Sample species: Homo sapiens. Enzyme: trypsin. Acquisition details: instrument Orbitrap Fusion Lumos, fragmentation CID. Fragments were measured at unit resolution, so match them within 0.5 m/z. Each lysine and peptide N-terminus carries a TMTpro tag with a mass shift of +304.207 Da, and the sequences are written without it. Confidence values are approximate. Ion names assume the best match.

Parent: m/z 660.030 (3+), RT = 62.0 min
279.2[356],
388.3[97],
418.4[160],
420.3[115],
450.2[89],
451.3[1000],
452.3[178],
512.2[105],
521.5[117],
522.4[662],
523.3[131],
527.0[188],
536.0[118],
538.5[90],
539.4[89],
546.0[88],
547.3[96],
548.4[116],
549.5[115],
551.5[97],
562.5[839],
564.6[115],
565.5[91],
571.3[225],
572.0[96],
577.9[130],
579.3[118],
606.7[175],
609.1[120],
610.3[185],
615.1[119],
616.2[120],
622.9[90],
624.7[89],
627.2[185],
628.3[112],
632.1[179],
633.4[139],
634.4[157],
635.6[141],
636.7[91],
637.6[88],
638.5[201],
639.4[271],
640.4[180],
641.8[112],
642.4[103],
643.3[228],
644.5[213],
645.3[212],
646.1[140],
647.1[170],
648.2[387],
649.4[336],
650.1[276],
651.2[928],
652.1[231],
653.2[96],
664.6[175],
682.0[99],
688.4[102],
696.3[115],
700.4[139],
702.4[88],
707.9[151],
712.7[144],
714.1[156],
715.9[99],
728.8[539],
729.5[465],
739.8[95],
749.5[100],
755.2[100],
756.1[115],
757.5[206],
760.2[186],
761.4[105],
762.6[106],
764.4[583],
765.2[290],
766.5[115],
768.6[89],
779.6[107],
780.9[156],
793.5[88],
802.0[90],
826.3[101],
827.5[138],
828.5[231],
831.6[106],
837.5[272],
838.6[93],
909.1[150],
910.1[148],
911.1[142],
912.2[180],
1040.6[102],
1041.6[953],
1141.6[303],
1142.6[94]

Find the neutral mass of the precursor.
1977.068 Da, from (m/z − 1.00728) × 3.

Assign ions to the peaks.
mz,ion
451.3,y1
522.4,y2
651.2,y3
837.5,y4
536.0,b7²⁺
1141.6,b8
571.3,b8²⁺
664.6,b9²⁺
728.8,b10²⁺
764.4,b11²⁺
633.4,y3-H2O
562.5,b8-H2O²⁺
634.4,y3-NH3 or y8-H2O²⁺
452.3,y1 M+1
523.3,y2 M+1
652.1,y3 M+1
838.6,y4 M+1
1142.6,b8 M+1

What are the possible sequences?
  STSLFETAWEAK 0.99

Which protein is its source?
Kinetochore-associated protein 1 (KNTC1, P50748), residues 771 to 782.

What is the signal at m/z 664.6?
The ion b9²⁺ accounts for m/z 664.6: the first 9 residues (STSLFETAW), charge 2+.

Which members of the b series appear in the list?
b7, b8, b9, b10 and b11.

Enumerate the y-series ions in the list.
y1, y2, y3 and y4.